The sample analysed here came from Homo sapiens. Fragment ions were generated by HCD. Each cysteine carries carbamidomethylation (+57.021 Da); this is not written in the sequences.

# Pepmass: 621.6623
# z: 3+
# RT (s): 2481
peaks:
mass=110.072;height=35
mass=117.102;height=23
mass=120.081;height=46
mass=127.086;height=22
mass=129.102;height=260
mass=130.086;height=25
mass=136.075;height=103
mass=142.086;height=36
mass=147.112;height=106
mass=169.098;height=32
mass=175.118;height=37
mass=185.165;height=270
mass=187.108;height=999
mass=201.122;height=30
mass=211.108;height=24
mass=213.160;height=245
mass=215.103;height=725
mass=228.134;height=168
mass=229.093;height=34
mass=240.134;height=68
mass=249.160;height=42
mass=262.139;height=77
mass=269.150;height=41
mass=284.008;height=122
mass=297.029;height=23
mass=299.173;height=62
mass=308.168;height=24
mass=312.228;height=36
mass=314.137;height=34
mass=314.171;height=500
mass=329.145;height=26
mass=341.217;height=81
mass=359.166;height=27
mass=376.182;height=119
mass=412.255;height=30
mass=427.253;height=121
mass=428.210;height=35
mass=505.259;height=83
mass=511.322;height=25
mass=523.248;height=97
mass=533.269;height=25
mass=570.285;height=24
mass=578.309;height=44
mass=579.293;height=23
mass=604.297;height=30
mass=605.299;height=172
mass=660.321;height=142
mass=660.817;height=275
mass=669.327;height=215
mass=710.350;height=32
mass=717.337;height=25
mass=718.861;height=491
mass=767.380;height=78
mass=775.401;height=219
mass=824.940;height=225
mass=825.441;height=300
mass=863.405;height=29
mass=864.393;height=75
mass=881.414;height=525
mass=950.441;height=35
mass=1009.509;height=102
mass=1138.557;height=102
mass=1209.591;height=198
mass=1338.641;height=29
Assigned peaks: 147.112 (y1 +K), 262.139 (y2 +D), 376.182 (y3 +N), 523.248 (y4 +F), 881.414 (y7 +PNF), 1009.509 (y8 +K), 505.259 (y8^2), 1138.557 (y9 +E), 1209.591 (y10 +A), 605.299 (y10^2), 669.327 (y11^2 +Q), 718.861 (y12^2 +V), 775.401 (y13^2 +I), 824.940 (y14^2 +V), 215.103 (b2 +DV), 314.171 (b3 +V), 427.253 (b4 +I), 129.102 (y1-H2O), 130.086 (y1-NH3), 863.405 (y7-H2O), 864.393 (y7-NH3), 660.321 (y11-H2O^2), 660.817 (y11-NH3^2), 710.350 (y12-NH3^2), 187.108 (a2), 185.165 (VI-CO internal), 213.160 (VI internal), 228.134 (VQ internal), 299.173 (VQA internal), 312.228 (VVI internal), 329.145 (QAE internal), 341.217 (IVQ internal), 412.255 (IVQA internal), 120.081 (imm(F)), 825.441 (y14^2 iso1)
Ranked matches: {"DVVIVQAEKPNFFNDK": "confident, 99%"}
Elemental formula: C85H131N21O26
Calculated monoisotopic mass: 1861.9574 Da
Error: +4.1 ppm
Cleavages seen: 12 of 15
From protein: 5'-nucleotidase domain-containing protein 3 (NT5DC3, Q86UY8)
Location: 323-338
Taxon: Homo sapiens
Measured neutral mass: 1861.965 Da
Residues whose order the peaks leave open: D1-V2, P10-F12